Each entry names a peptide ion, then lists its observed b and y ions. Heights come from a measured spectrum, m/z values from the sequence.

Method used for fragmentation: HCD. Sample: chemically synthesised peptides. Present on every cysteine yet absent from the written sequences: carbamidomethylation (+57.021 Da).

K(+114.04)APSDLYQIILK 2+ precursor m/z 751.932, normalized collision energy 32
147.113 [5] = y1; 260.197 [8] = y2;
314.182 [39] = b2; 373.281 [5] = y3;
486.365 [4] = y4; 509.254 [3] = b8²⁺;
565.796 [1] = b9²⁺; 595.345 [17] = y10²⁺;
613.294 [1] = b5; 614.424 [5] = y5;
726.378 [3] = b6; 777.487 [7] = y6;
889.441 [2] = b7; 890.571 [6] = y7;
1005.598 [5] = y8; 1017.500 [5] = b8;
1092.630 [7] = y9; 1130.584 [4] = b9;
1189.683 [100] = y10; 1243.668 [2] = b10;
1260.720 [8] = y11

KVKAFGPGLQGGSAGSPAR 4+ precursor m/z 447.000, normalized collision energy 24
172.108 [18] = y3²⁺; 175.119 [4] = y1;
215.624 [7] = y4²⁺; 228.171 [2] = b2;
244.135 [2] = y5²⁺; 246.156 [3] = y2;
279.653 [3] = y6²⁺; 323.169 [3] = y7²⁺;
342.875 [9] = b10³⁺; 343.209 [57] = y3;
361.882 [12] = b11³⁺; 380.889 [4] = b12³⁺;
393.237 [6] = b8²⁺; 409.900 [6] = b13³⁺;
430.241 [20] = y4; 433.579 [1] = b14³⁺;
449.779 [21] = b9²⁺; 452.586 [2] = b15³⁺;
481.597 [2] = b16³⁺; 487.262 [100] = y5;
513.808 [17] = b10²⁺; 542.319 [7] = b11²⁺;
558.299 [19] = y6; 570.830 [20] = b12²⁺;
574.371 [2] = b5; 614.346 [36] = b13²⁺;
631.393 [2] = b6; 645.331 [7] = y7;
649.864 [5] = b14²⁺; 678.375 [8] = b15²⁺;
702.353 [1] = y8; 759.374 [4] = y9;
898.551 [2] = b9

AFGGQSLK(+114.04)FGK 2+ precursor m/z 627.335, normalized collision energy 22
147.113 [10] = y1; 204.134 [21] = y2;
219.113 [33] = b2; 276.134 [11] = b3;
333.156 [7] = b4; 351.203 [32] = y3;
461.214 [11] = b5; 489.772 [10] = y8²⁺;
518.283 [100] = y9²⁺; 548.246 [5] = b6;
591.817 [39] = y10²⁺; 593.341 [23] = y4;
661.330 [7] = b7; 706.425 [15] = y5;
793.457 [49] = y6; 903.468 [24] = b8;
921.515 [8] = y7; 978.537 [17] = y8;
1035.558 [76] = y9; 1050.537 [16] = b9;
1107.558 [5] = b10

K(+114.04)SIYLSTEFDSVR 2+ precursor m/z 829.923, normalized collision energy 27
175.119 [9] = y1; 274.187 [4] = y2;
330.177 [20] = b2; 361.219 [10] = y3;
443.261 [37] = b3; 476.246 [8] = y4;
606.325 [18] = b4; 623.315 [13] = y5;
719.409 [26] = b5; 752.357 [15] = y6;
806.441 [8] = b6; 853.405 [22] = y7;
940.437 [93] = y8; 1036.531 [6] = b8;
1053.521 [64] = y9; 1216.584 [100] = y10;
1329.668 [44] = y11; 1416.701 [26] = y12

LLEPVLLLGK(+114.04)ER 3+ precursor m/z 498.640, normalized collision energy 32
175.119 [6] = y1; 227.175 [25] = b2;
273.653 [3] = y3²⁺; 302.164 [2] = y4²⁺;
304.162 [4] = y2; 356.218 [6] = b3;
358.706 [11] = y5²⁺; 415.248 [3] = y6²⁺;
453.271 [3] = b4; 546.299 [9] = y3;
552.339 [16] = b5; 569.851 [13] = y9²⁺;
603.321 [100] = y4; 634.372 [2] = y10²⁺;
665.423 [29] = b6; 690.914 [2] = y11²⁺;
716.405 [76] = y5; 778.507 [10] = b7;
829.489 [34] = y6; 942.573 [21] = y7;
1041.641 [7] = y8; 1138.694 [4] = y9

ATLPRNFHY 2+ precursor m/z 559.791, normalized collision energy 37
173.092 [29] = b2; 182.081 [9] = y1;
319.140 [34] = y2; 417.206 [18] = y6²⁺;
466.208 [3] = y3; 469.254 [4] = b8²⁺;
473.748 [7] = y7²⁺; 524.272 [4] = y8²⁺;
539.330 [9] = b5; 580.251 [5] = y4;
653.373 [46] = b6; 736.353 [6] = y5;
800.441 [66] = b7; 833.405 [100] = y6;
937.500 [9] = b8; 946.489 [20] = y7;
1047.537 [5] = y8

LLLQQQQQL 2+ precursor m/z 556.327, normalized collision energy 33
132.102 [24] = y1; 227.175 [100] = b2;
260.160 [15] = y2; 340.259 [26] = b3;
388.219 [4] = y3; 468.318 [24] = b4;
516.278 [2] = y4; 596.377 [23] = b5;
644.336 [1] = y5; 724.435 [17] = b6;
852.494 [9] = b7; 980.552 [1] = b8

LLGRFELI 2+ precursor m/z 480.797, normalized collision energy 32
132.102 [18] = y1; 227.175 [9] = b2;
245.186 [6] = y2; 358.708 [2] = b6²⁺;
440.298 [4] = b4; 716.409 [62] = b6;
734.420 [100] = y6; 829.493 [29] = b7;
847.504 [44] = y7

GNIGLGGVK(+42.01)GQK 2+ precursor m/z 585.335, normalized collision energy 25
147.113 [4] = y1; 172.072 [29] = b2;
275.171 [1] = y2; 285.156 [15] = b3;
332.193 [14] = y3; 342.177 [17] = b4;
414.751 [4] = y8²⁺; 443.261 [4] = y9²⁺;
455.261 [18] = b5; 499.803 [31] = y10²⁺;
502.298 [10] = y4; 512.283 [4] = b6;
569.304 [1] = b7; 601.367 [3] = y5;
658.388 [19] = y6; 668.373 [2] = b8;
715.410 [100] = y7; 828.494 [21] = y8;
838.478 [4] = b9; 885.515 [77] = y9;
895.500 [2] = b10; 998.599 [5] = y10;
1023.558 [2] = b11

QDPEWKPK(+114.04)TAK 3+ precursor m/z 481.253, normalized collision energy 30
147.113 [9] = y1; 218.150 [5] = y2;
244.093 [15] = b2; 319.198 [5] = y3;
329.698 [19] = y5²⁺; 393.745 [14] = y6²⁺;
486.785 [25] = y7²⁺; 551.306 [17] = y8²⁺;
561.336 [4] = y4; 599.833 [94] = y9²⁺;
657.346 [6] = y10²⁺; 658.388 [100] = y5;
786.483 [12] = y6; 972.562 [16] = y7;
1101.605 [3] = y8

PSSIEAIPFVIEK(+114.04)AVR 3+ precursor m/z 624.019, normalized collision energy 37
175.119 [17] = y1; 185.092 [7] = b2;
272.124 [9] = b3; 274.187 [7] = y2;
345.224 [13] = y3; 358.706 [1] = y5²⁺;
385.208 [7] = b4; 415.248 [6] = y6²⁺;
464.782 [2] = y7²⁺; 514.251 [18] = b5;
538.317 [2] = y8²⁺; 585.288 [62] = b6;
586.843 [14] = y9²⁺; 587.362 [42] = y4;
643.385 [1] = y10²⁺; 698.372 [46] = b7;
716.405 [68] = y5; 795.425 [4] = b8;
829.489 [100] = y6; 928.557 [55] = y7;
942.493 [11] = b9; 1041.562 [2] = b10;
1075.626 [27] = y8; 1154.646 [1] = b11;
1172.679 [51] = y9; 1285.763 [1] = y10